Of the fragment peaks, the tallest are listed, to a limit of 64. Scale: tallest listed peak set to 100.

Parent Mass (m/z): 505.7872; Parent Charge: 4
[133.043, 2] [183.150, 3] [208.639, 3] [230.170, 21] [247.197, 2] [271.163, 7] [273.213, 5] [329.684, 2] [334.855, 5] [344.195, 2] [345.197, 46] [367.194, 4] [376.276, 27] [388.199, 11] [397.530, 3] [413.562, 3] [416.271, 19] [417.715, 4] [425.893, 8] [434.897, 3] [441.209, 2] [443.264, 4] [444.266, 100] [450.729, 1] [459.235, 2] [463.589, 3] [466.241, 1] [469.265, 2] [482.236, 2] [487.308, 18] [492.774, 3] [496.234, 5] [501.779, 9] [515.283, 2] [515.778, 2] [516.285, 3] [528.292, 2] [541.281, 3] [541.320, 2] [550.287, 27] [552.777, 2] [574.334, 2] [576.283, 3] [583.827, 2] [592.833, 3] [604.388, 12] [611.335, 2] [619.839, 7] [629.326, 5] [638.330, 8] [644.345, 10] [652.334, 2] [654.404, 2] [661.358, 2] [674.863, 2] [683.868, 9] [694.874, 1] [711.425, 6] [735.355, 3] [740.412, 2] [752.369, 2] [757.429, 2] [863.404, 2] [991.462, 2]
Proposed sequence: (tmt)-DVPLGAPLC(cam)IIVEK(tmt) with a calcium ion in place of two protons (+37.947 Da); the site is not settled
Estimated probability: 0.90
Source protein: Dihydrolipoyllysine-residue acetyltransferase component of pyruvate dehydrogenase complex, mitochondrial (Dlat, Q8BMF4); Protein positions: 282-295; Organism: Mus musculus
Assigned peaks:
imm(C(cam))	133.043
whole tag	230.170
b(1)	345.197
y(1)	376.276
a(2)	416.271
b(2)	444.266
b(3)	541.320
y(8) 2+	619.839
b(4)	654.404
y(10)-H2O 2+	674.863
y(10) 2+	683.868
b(5)	711.425
y(11) 2+	740.412

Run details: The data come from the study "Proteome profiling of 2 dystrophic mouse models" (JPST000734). This sample is of Mus musculus origin. The sample: strain: C57BL/6 background; material: tibialis anterior muscle; health: mixed: healthy and Duchenne muscular dystrophy models; time: 16 weeks of age; multiplexed genotypes: wild type, mdx, mdx52 (3 mice each); fraction: IEF fraction 38. Enzyme: trypsin. Instrument: Q Exactive; fragmentation: HCD.